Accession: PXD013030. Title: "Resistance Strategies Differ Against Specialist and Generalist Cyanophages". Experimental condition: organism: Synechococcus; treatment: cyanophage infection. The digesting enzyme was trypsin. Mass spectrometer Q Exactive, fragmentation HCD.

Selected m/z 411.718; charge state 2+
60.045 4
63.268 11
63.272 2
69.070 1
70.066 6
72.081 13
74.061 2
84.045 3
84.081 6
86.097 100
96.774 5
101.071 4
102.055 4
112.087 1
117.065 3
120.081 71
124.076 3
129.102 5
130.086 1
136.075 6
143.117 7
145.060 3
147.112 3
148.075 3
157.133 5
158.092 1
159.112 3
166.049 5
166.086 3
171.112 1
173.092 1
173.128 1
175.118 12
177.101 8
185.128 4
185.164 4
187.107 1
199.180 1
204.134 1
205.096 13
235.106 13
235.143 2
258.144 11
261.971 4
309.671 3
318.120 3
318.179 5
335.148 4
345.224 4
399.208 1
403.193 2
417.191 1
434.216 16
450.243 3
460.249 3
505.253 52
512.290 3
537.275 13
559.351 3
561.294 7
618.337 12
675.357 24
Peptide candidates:
#1 FGIAVC(cam)R	99%
Formula: C36H59N11O9S; Monoisotopic mass: 821.4218 Da; Explained intensity: 68%; Bond coverage: 6 of 6; Neutral mass: 821.421 Da; Residues whose order the peaks leave open: none
Explained peaks: 175.118: y1; 335.148: y2; 434.216: y3; 505.253: y4; 618.337: y5; 309.671: y5²⁺; 675.357: y6; 205.096: b2; 318.179: b3; 158.092: y1-NH3; 318.120: y2-NH3; 417.191: y3-NH3; 177.101: a2; 143.117: internal GI-CO; 157.133: internal IA-CO; 171.112: internal GI; 185.128: internal IA; 72.081: V immonium; 86.097: L/I immonium; 112.087: R-NH3 immonium; 120.081: F immonium